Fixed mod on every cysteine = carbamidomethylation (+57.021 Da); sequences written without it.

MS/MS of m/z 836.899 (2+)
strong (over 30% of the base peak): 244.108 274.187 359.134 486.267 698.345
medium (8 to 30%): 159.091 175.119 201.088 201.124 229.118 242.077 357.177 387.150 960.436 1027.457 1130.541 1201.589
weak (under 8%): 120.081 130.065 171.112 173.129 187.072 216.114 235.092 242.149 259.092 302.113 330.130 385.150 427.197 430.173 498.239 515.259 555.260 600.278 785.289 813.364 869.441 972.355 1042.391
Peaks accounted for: 120.081 -> immonium F | 159.091 -> immonium W | 171.112 -> int GL | 175.119 -> y1 | 201.124 -> int DL-CO | 216.114 -> a2 | 229.118 -> int DL | 242.149 -> int LAG | 244.108 -> b2 | 274.187 -> y2 | 302.113 -> int WD | 357.177 -> int DLAG | 359.134 -> b3 | 486.267 -> y4 | 600.278 -> b6 | 698.345 -> y6 | 960.436 -> y8 | 1130.541 -> y10 | 1201.589 -> y11
Putative IDs:
  GWDLAGLFDPDPDVR (confidence 0.99)
Modified residues: none | Molecular formula: C76H109N19O24 | Share of listed intensity explained: 81% | Backbone bonds with an ion: 10 of 14 | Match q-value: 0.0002 | Protein's organism: Mycobacterium tuberculosis

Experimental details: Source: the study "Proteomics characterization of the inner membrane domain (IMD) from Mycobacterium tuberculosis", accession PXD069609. The sample analysed here came from Mycobacterium tuberculosis TBR27. Sample details: material: inner membrane domain fraction; medium: Middlebrook 7H9 with OADC. Proteins were subjected to digestion with trypsin. Spectra from Q Exactive.